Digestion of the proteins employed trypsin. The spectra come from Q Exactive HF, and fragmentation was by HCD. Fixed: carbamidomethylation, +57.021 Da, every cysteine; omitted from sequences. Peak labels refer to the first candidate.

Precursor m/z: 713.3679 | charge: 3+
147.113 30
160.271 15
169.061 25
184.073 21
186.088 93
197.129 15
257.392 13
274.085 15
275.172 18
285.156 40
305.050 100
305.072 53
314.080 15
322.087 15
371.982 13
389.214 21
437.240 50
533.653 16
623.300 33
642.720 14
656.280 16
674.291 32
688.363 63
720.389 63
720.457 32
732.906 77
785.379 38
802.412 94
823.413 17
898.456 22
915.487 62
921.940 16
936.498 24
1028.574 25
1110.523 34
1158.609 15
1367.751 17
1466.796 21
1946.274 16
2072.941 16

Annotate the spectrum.
147.113 y(1), 275.172 y(3), 389.214 y(4), 688.363 y(7), 802.412 y(8), 915.487 y(9), 1028.574 y(10), 1367.751 y(13), 732.906 y(14)^2, 186.088 b(2), 285.156 b(3), 674.291 b(7), 1110.523 b(11), 785.379 y(8)-17, 898.456 y(9)-17, 169.061 b(2)-17, 656.280 b(7)-18, 437.240 int PPLE

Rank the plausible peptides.
* GQVASCAPPLEILNGEINGAK 0.99